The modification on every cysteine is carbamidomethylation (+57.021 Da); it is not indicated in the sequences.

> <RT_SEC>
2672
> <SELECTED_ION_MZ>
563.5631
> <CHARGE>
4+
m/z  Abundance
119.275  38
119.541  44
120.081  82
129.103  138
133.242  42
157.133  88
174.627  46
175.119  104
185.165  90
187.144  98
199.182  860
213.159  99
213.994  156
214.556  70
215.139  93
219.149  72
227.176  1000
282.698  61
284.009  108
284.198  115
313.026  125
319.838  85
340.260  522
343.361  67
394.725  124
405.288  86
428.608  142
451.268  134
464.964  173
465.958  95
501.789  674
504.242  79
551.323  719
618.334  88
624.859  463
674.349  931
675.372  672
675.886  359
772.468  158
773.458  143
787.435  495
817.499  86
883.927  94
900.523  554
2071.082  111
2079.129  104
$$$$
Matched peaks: 175.119 [y1 +R], 394.725 [y7++], 451.268 [y8++ +L], 501.789 [y9++ +T], 551.323 [y10++ +V], 624.859 [y11++ +F], 675.372 [y12++ +T], 120.081 [imm F]
Potential peptides:
* IKNMNSTLTFVTLSGELRAR [0.90]
Modifications: none
Molecular formula: C97H167N29O30S
Monoisotopic mass: 2250.2154 Da
Matched intensity: 28%
Bonds covered: 7 of 19
Protein: Phenazine biosynthesis-like domain-containing protein (PBLD, P30039)
Taxon: Homo sapiens
Neutral mass: 2250.223 Da
Order not fixed by the main ion series: I1-L8, S14-A19

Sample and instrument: Derived from Homo sapiens. enzyme=trypsin. Note that fragmentation was by HCD.